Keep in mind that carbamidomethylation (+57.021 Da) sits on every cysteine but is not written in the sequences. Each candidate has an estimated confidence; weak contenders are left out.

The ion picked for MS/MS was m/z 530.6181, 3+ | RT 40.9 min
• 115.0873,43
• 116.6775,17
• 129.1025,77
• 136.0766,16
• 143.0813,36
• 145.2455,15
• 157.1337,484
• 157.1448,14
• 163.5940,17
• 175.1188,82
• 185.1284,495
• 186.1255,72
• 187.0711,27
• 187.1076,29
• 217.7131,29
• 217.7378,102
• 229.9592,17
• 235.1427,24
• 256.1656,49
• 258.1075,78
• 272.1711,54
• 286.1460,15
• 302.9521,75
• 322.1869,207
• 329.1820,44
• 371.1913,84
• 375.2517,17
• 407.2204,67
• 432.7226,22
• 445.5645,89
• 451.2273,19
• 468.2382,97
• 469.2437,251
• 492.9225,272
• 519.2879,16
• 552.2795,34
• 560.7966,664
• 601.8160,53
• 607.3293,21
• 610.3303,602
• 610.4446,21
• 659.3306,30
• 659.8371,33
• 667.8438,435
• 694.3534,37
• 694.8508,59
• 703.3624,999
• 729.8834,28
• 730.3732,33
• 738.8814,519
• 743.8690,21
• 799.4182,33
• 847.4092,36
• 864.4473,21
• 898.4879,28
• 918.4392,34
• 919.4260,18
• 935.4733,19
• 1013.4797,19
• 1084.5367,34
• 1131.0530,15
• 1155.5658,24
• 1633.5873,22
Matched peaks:
175.1188 y1
322.1869 y2
451.2273 y3
607.3293 y4
432.7226 y7(2+)
935.4733 y8
468.2382 y8(2+)
560.7966 y10(2+)
610.3303 y11(2+)
667.8438 y12(2+)
445.5645 y12(3+)
703.3624 y13(2+)
469.2437 y13(3+)
738.8814 y14(2+)
492.9225 y14(3+)
185.1284 b2
256.1656 b3
371.1913 b4
847.4092 y7-NH3
918.4392 y8-NH3
552.2795 y10-NH3(2+)
601.8160 y11-NH3(2+)
659.3306 y12-NH3(2+)
694.3534 y13-H2O(2+)
694.8508 y13-NH3(2+)
730.3732 y14-NH3(2+)
157.1337 a2
115.0873 AA-CO internal
143.0813 AA internal
186.1255 GK internal
187.0711 AD internal
258.1075 AAD internal
659.8371 y12-NH3(2+) iso1
ID: LAADVGKAGAEREFR, probability 99%
PTMs: none
Monoisotopic mass: 1588.8322 Da
Error: +0.2 ppm
Explained intensity: 87%
Cleavages seen: 11 of 14
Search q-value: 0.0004
Precursor neutral mass: 1588.832 Da
Residues the ladder does not order: G6-K7, G9-E11

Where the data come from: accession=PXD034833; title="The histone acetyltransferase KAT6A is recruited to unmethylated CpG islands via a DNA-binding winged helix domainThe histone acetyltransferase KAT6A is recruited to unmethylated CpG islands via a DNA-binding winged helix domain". Sample origin: Homo sapiens. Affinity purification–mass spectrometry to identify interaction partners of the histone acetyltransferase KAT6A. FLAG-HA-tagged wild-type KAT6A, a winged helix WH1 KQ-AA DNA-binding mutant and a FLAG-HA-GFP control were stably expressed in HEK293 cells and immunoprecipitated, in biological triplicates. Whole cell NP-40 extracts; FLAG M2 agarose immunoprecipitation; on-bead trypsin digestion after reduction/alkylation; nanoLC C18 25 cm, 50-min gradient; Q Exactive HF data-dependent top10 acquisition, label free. The peptides result from digestion with trypsin. For these measurements the instrument was Q Exactive HF and fragmentation was done by HCD.